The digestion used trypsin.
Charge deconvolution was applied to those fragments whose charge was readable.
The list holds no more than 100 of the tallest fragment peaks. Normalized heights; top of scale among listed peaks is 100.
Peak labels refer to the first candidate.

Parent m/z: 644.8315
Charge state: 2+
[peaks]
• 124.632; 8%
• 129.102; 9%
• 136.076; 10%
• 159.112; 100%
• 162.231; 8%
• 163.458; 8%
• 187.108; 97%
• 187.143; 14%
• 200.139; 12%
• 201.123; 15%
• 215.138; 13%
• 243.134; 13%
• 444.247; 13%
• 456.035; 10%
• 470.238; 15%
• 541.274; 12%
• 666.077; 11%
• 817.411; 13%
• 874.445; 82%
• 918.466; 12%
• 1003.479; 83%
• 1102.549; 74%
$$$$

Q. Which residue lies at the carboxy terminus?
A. It is lysine (K).

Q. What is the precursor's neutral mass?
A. 1287.648 Da, i.e. (m/z − 1.00728) × 2.

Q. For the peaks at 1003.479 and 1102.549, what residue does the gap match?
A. Gap: 99.070 | Match: valine (V) | Residue mass: 99.068

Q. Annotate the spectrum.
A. y(4) = 470.238, y(5) = 541.274, y(7) = 817.411, y(8) = 874.445, y(9) = 1003.479, y(10) = 1102.549, b(2) = 187.108, y(1)-H2O = 129.102, a(2) = 159.112, imm(Y) = 136.076

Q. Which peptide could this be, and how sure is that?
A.
* SVVEGYLAHEGK (0.99)

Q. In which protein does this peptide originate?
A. LOW QUALITY PROTEIN: nuclear pore complex protein Nup205 (LOC113493667, A0A7E5VGK5, Trichoplusia ni), residues 21 to 32.

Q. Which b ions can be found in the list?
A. b2.

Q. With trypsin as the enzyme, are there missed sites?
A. Zero missed sites.